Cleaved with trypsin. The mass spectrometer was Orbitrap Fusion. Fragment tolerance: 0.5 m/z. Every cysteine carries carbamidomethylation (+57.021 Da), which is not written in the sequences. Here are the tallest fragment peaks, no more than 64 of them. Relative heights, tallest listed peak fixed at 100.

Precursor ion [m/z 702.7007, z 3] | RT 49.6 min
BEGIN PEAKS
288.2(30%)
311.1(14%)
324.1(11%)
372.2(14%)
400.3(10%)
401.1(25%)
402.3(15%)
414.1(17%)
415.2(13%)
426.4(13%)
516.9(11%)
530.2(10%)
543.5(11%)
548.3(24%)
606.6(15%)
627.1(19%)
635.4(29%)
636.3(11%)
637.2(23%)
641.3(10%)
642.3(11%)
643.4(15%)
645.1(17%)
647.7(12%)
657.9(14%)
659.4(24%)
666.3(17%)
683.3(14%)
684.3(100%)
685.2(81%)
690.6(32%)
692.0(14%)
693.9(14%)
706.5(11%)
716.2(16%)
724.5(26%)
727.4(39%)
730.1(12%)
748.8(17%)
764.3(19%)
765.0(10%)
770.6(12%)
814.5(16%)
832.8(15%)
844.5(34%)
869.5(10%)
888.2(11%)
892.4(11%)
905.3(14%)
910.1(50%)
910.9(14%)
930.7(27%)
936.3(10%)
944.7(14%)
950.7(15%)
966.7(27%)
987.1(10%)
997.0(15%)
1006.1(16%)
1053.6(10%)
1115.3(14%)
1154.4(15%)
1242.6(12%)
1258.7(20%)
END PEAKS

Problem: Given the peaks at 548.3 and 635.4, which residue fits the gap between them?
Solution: A gap of 87.1 fits serine (S), residue mass 87.0.

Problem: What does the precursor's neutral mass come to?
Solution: Mass (neutral) 2105.080 Da, computed as (m/z − 1.00728) × 3.

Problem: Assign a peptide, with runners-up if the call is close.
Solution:
- TVAQTSAPIWDETASFLIR, high, 99%

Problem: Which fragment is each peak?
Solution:
| m/z | ion |
|---|---|
| 288.2 | y2+ |
| 372.2 | a4+ |
| 400.3 | b4+ |
| 401.1 | y3+ |
| 426.4 | b9-H2O++ |
| 548.3 | y4+ |
| 635.4 | y5+ |
| 636.3 | y5+ isotope |
| 641.3 | b7-H2O+ or b12-H2O++ |
| 642.3 | b7-NH3+ |
| 659.4 | b7+ |
| 692.0 | b13-H2O++ |
| 706.5 | y6+ |
| 724.5 | y12++ |
| 727.4 | b14-H2O++ |
| 844.5 | b16-H2O++ |
| 869.5 | b9+ |
| 910.1 | b17++ |
| 966.7 | b18++ |

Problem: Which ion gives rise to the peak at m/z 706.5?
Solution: Assignment for m/z 706.5: y6+, i.e. the last 6 residues (ASFLIR), charge 1+.

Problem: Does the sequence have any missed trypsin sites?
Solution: Missed cleavages: none.

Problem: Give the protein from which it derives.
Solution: Extended synaptotagmin-1 (ESYT1, A0A9L0S221), residues 812 to 830.

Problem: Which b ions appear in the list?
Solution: b4, b7, b9, b17 and b18.